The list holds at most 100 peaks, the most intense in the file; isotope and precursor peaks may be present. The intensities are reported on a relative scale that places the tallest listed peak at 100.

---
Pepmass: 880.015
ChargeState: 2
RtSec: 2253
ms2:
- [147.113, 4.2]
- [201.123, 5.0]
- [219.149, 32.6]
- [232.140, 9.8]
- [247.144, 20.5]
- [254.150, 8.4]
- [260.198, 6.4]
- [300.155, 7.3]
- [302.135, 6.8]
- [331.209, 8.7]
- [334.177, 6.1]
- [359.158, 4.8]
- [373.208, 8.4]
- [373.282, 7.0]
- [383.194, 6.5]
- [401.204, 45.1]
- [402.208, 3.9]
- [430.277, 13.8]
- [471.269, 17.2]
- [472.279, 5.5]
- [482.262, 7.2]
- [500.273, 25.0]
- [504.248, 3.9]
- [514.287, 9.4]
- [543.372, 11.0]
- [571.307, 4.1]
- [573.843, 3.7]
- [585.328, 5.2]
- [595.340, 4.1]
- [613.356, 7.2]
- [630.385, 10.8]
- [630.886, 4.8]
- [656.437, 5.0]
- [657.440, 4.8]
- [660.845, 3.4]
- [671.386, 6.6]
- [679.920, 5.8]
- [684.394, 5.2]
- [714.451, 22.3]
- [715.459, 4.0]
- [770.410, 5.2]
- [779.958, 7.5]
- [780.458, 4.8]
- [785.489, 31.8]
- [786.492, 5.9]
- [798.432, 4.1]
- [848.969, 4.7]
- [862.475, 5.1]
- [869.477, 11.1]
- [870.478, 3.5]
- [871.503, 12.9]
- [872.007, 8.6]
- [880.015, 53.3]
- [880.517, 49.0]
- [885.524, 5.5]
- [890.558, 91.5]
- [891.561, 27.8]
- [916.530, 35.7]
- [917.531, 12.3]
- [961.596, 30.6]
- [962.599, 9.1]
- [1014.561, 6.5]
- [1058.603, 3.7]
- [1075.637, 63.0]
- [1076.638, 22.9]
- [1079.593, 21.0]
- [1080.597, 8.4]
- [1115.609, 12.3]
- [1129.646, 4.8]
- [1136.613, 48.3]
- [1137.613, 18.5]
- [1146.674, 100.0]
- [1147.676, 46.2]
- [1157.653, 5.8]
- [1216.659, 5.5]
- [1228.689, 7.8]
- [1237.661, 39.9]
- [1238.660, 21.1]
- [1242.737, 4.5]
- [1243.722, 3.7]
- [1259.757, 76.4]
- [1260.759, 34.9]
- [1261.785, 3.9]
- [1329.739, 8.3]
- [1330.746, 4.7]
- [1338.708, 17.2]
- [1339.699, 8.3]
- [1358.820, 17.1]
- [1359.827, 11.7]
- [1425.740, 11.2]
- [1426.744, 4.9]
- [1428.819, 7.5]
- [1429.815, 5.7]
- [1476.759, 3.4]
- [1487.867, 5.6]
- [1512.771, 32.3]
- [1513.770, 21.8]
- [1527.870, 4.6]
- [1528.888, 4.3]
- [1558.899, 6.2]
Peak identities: 232.14 [y2 +GR], 331.21 [y3 +V], 430.28 [y4 +V], 656.44 [y6 +LI], 890.56 [y8 +PH], 961.60 [y9 +A], 1075.64 [y10 +N], 1146.67 [y11 +A], 573.84 [y11²⁺], 1259.76 [y12 +I], 630.39 [y12²⁺], 1358.82 [y13 +V], 679.92 [y13²⁺], 1487.87 [y14 +E], 1558.90 [y15 +A], 779.96 [y15²⁺], 201.12 [b2 +VT], 401.20 [b4 +AE], 500.27 [b5 +V], 613.36 [b6 +I], 684.39 [b7 +A], 798.43 [b8 +N], 869.48 [b9 +A], 1216.66 [b12 +PHL], 1329.74 [b13 +I], 1428.82 [b14 +V], 1527.87 [b15 +V], 1058.60 [y10-NH3], 1129.65 [y11-NH3], 1242.74 [y12-NH3], 254.15 [b3-H2O], 383.19 [b4-H2O], 482.26 [b5-H2O], 595.34 [b6-H2O], 373.21 [a4], 472.28 [a5], 871.50 [p-NH3²⁺], 880.02 [p²⁺], 300.16 [AEV internal], 302.14 [TAE internal], 402.21 [b4 13C], 630.89 [y12²⁺ 13C], 780.46 [y15²⁺ 13C], 870.48 [b9 13C], 872.01 [p-NH3²⁺ 13C], 880.52 [p²⁺ 13C], 891.56 [y8 13C], 962.60 [y9 13C], 1076.64 [y10 13C], 1147.68 [y11 13C], 1260.76 [y12 13C], 1330.75 [b13 13C], 1359.83 [y13 13C], 1429.82 [b14 13C]
Ranking:
1) VTAEVIANAPHLIVVGR (confidence 0.99)
Molecular formula: C79H135N23O22
Theoretical neutral mass: 1758.0152 Da
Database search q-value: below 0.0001
Protein's organism: Ferrimicrobium acidiphilum
Precursor neutral mass: 1758.015 Da
Residues the ladder does not order: V1-T2, P10-H11, G16-R17
Likely also present: FVSSTTGYMAGNGIILK, charge 2, m/z 879.96; its peaks: 147.11 [y1], 247.14 [b2], 260.20 [y2], 334.18 [b3], 373.28 [y3], 714.45 [y7], 785.49 [y8], 916.53 [y9], 1079.59 [y10], 1136.61 [y11], 1237.66 [y12], 1338.71 [y13], 1425.74 [y14], 1512.77 [y15]

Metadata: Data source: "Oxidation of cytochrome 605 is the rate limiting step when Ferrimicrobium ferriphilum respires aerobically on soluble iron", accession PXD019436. Taxonomy: Ferrimicrobium acidiphilum DSM 19497. The sample: strain: DSM 19497; material: cells. Peptides were produced with trypsin as the protease. Fragmentation by HCD; spectra measured on Orbitrap Fusion.